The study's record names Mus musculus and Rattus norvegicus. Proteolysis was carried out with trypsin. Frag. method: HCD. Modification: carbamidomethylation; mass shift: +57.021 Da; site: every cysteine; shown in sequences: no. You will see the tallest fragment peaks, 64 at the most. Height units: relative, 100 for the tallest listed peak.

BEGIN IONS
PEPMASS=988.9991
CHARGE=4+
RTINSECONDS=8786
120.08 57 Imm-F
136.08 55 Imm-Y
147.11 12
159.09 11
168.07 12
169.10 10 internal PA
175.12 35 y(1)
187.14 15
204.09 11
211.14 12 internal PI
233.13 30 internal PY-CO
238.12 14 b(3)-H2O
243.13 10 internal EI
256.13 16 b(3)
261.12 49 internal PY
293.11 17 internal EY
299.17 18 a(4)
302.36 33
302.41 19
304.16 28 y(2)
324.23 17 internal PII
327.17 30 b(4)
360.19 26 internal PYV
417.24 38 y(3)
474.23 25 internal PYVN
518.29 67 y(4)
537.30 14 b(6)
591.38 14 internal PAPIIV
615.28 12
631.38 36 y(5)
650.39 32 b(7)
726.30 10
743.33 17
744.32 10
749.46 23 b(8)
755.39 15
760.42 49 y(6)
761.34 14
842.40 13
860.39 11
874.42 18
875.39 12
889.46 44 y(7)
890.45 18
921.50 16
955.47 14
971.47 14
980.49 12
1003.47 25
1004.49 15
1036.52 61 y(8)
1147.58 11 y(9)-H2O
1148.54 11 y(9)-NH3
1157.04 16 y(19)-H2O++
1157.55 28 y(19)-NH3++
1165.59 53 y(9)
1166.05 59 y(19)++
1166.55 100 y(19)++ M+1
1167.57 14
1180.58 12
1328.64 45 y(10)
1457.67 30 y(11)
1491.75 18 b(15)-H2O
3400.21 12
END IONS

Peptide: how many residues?
It contains 35 residues.

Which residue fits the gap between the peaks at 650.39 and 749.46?
The residue mass of valine (V) is 99.07, which matches the gap of 99.07.

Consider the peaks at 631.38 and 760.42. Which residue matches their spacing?
A difference of 129.04 is observed; it matches glutamate (E), residue mass 129.04.

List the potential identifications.
ASPAPIIVNTDTLDTIPYVNGTEIEYEFEEITLER - confident

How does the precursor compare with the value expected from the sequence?
Theoretical m/z 988.9952; mass error +3.9 ppm.

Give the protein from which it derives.
Disks large homolog 2 (Dlg2, Q91XM9, Mus musculus), residues 69 to 103; the same sequence is also encoded elsewhere (other genes: 1).